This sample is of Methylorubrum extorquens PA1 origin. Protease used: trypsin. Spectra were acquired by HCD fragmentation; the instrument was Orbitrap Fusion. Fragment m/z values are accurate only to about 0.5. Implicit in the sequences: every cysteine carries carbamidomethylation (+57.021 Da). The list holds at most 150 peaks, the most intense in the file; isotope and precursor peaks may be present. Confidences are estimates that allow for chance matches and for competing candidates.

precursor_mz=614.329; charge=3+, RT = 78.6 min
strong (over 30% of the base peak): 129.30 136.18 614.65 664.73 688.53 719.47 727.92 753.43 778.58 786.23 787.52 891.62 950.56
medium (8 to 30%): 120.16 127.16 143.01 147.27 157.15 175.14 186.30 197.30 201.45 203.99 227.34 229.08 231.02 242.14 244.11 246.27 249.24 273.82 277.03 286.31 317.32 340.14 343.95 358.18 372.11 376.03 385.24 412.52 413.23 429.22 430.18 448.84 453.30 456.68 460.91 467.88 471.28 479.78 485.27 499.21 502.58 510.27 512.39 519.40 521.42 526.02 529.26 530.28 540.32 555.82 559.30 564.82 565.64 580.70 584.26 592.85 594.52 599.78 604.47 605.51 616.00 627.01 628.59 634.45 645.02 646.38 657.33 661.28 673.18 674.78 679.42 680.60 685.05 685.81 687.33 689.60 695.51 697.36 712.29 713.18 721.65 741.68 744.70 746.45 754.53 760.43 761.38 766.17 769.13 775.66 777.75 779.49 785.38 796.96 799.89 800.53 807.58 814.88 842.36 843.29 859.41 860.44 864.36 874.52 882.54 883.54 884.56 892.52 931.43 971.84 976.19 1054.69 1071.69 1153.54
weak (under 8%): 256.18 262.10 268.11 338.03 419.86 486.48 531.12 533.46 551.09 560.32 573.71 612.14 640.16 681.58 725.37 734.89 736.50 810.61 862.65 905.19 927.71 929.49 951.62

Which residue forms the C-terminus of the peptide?
Lysine (K)

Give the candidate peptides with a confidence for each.
NKAYSDVLYVEELIGK - near certain

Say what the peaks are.
147.27 is y_1 | 317.32 is y_3 | 559.30 is y_5 | 688.53 is y_6 | 787.52 is y_7 | 950.56 is y_8 | 864.36 is y_15^2+ | 679.42 is b_6 | 778.58 is b_7 | 891.62 is b_8 | 1054.69 is b_9 | 1153.54 is b_10 | 129.30 is y_1-H2O | 810.61 is b_14-H2O^2+ | 286.31 is a_3 | 136.18 is imm Y | 689.60 is y_6 13C | 779.49 is b_7 13C | 892.52 is b_8 13C | 951.62 is y_8 13C

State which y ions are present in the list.
y1, y3, y5, y6, y7, y8 and y15.

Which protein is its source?
Transaldolase (tal, A0AAX3WE21), residues 272 to 287.